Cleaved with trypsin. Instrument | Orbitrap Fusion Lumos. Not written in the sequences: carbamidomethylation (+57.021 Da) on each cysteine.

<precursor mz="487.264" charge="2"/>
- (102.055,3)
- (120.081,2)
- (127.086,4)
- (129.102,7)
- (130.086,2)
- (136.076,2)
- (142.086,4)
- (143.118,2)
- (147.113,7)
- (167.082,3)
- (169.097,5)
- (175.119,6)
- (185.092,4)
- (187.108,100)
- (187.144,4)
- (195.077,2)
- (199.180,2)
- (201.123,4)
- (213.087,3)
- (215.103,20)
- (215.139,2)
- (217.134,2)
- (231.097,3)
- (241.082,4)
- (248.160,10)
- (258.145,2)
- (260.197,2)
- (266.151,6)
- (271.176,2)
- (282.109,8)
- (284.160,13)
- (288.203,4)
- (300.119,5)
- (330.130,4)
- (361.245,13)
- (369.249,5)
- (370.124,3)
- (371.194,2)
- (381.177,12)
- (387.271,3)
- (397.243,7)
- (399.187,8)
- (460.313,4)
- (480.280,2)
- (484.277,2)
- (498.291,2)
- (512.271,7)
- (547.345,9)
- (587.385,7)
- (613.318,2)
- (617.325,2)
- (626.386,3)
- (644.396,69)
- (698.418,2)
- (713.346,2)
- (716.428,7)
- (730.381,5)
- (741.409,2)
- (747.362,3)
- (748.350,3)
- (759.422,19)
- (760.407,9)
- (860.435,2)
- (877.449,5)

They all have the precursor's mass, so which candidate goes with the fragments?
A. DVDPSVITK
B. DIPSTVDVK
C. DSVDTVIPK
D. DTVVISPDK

DVDPSVITK, option A. b and y ions matched in the spectrum: 9 for A, 2 for B, 1 for C and 1 for D.

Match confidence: 0.99
Interpreted peaks: 187.108: a2; 644.396: y6; 215.103: b2; 759.422: y7; 361.245: y3; 284.160: int. PSV; 248.160: y2; 547.345: y5; 399.187: int. VDPS; 282.109: int. DPS-H2O; 129.102: y1-H2O; 147.113: y1; 397.243: int. PSVI; 266.151: int. PSV-H2O; 300.119: int. DPS; 185.092: int. PS; 460.313: y4; 187.144: int. IT-CO; 330.130: b3; 213.087: int. DP; 167.082: int. PS-H2O; 626.386: y6-H2O; 130.086: y1-NH3; 498.291: int. PSVIT; 741.409: y7-H2O; 215.139: int. IT